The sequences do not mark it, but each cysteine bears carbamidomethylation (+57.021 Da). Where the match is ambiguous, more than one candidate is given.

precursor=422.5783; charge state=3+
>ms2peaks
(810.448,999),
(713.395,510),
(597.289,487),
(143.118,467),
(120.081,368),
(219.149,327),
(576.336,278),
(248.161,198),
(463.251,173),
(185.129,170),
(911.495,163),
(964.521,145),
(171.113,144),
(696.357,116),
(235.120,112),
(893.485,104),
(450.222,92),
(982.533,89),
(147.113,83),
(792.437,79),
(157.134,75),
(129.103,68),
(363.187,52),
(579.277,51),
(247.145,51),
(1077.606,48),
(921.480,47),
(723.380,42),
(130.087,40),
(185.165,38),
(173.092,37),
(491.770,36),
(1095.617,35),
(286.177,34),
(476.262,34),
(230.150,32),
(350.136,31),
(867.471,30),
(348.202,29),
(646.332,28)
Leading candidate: AVIATPHLGASTK [secure]
PTMs: none
Molecular formula: C56H96N16O17
Calculated monoisotopic mass: 1264.7139 Da
Precursor mass error: -0.7 ppm
Observed mass: 1264.713 Da
Peaks accounted for: 810.448 y8; 713.395 y7; 143.118 a2; 576.336 y6; 248.161 y2; 463.251 y5; 185.129 internal-IA; 911.495 y9; 964.521 y10-H2O; 171.113 b2; 235.120 internal-PH; 893.485 y9-H2O; 982.533 y10; 147.113 y1; 792.437 y8-H2O; 157.134 internal-IA-CO; 129.103 y1-H2O; 1077.606 y11-H2O; 130.087 y1-NH3; 173.092 internal-AT; 491.770 y10^2; 1095.617 y11; 286.177 internal-IAT; 476.262 internal-PHLGA; 230.150 y2-H2O; 348.202 internal-PHL

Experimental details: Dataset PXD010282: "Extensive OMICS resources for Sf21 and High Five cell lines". The study's record names Spodoptera frugiperda and Trichoplusia ni. The sample: strain: High Five; material: cells; extract: tryptic peptides, high pH reversed-phase prefractionated; method: MaxQuant Andromeda peak list, HCD FTMS. The enzyme used for digestion was trypsin. The software merged each recognised isotope cluster into one peak at charge 1.